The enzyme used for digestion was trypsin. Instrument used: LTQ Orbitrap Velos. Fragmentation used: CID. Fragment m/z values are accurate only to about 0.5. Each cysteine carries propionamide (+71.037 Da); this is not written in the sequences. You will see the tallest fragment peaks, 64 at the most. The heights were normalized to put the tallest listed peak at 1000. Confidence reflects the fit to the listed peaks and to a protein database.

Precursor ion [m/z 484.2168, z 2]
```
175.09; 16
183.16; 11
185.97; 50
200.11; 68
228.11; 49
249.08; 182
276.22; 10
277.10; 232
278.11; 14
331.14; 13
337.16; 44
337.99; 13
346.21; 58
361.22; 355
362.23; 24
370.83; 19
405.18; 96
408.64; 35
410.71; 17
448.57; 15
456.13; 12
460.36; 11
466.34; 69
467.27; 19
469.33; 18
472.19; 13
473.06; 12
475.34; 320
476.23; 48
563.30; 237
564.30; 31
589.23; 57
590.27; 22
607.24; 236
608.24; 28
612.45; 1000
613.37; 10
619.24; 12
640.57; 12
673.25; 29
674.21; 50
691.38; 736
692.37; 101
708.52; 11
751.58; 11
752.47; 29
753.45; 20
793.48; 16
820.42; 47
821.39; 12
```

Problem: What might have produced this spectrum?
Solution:
1) FEQSDWR (0.99)

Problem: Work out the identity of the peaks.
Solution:
* 361.22 = y2
* 476.23 = y3
* 563.30 = y4
* 691.38 = y5
* 346.21 = y5^2
* 820.42 = y6
* 277.10 = b2
* 405.18 = b3
* 607.24 = b5
* 673.25 = y5-H2O
* 674.21 = y5-NH3
* 337.16 = y5-H2O^2
* 589.23 = b5-H2O
* 249.08 = a2
* 475.34 = precursor-H2O^2
* 362.23 = y2 isotope
* 564.30 = y4 isotope
* 608.24 = b5 isotope
* 692.37 = y5 isotope
* 821.39 = y6 isotope

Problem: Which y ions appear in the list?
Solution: y2, y3, y4, y5 and y6.

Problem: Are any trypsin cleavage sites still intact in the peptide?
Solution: No missed cleavages.

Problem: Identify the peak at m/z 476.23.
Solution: The peak at m/z 476.23 is assigned to y3, which represents the last 3 residues (DWR), charge 1+.